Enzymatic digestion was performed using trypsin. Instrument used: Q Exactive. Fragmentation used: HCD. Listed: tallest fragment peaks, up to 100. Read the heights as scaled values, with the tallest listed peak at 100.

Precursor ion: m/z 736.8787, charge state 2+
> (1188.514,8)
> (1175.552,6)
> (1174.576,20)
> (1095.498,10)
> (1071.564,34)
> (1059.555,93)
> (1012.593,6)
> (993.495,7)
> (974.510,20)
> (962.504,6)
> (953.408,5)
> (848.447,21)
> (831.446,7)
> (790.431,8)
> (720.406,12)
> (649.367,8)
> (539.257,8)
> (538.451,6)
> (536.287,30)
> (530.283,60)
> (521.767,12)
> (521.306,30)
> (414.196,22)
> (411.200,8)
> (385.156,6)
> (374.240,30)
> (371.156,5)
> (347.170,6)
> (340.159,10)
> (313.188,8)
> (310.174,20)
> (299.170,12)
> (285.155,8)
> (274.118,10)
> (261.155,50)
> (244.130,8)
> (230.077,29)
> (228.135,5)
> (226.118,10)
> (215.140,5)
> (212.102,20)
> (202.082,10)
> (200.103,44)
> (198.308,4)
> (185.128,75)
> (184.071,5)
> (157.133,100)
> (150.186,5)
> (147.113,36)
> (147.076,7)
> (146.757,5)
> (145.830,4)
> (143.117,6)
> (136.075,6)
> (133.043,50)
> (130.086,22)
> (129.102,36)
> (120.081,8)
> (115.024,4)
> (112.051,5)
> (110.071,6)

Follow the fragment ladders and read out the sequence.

Since the precursor at m/z 736.8787 has charge 2+, its neutral mass is 1471.743 Da.

y series, C-terminal residue first, counted from water plus a proton (19.018):
y1 147.113: +128.095 = K
y2 261.155: +114.042 = N
y3 374.240: +113.085 = L/I
y4 521.306: +147.066 = F
y5 649.367: +128.061 = Q
y6 720.406: +71.039 = A
y7 848.447: +128.041 = Q
y8 962.504: +114.057 = N
y9 1059.555: +97.051 = P
y10 1174.576: +115.021 = D
Between the last y ion and the whole peptide (MH+): 298.17 = a gap, left open

Stepping through the b ions from the N-terminus, beginning from a proton (1.007):
b2 185.128: +184.121 = possibly A + L/I (order not shown)
b3 299.170: +114.042 = N
b4 414.196: +115.026 = D

Combined: [gap 184.121]NDPNQAQFLNK. These steps give only the mass of each gap. Any L could be I.

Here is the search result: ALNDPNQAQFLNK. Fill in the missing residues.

- AL: calculated 184.121, observed 184.121
The peptide's calculated mass is 1471.742 Da.

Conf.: 0.99
Matched peaks: immonium F = 120.08 | y1-H2O+ = 129.10 | y1-NH3+ = 130.09 | y1+ = 147.11 | a2+ = 157.13 | b2+ = 185.13 | int QA = 200.10 | int ND-CO = 202.08 | int PN = 212.10 | int LN = 228.14 | int ND = 230.08 | y2-NH3+ = 244.13 | y2+ = 261.16 | b3+ = 299.17 | int PNQ = 340.16 | int AQF = 347.17 | y3+ = 374.24 | int PNQA = 411.20 | b4+ = 414.20 | y4+ = 521.31 | y9-NH3++ = 521.77 | y9++ = 530.28 | int PNQAQ = 539.26 | y5+ = 649.37 | y6+ = 720.41 | y7-NH3+ = 831.45 | y7+ = 848.45 | y8+ = 962.50 | y9+ = 1059.56 | y10+ = 1174.58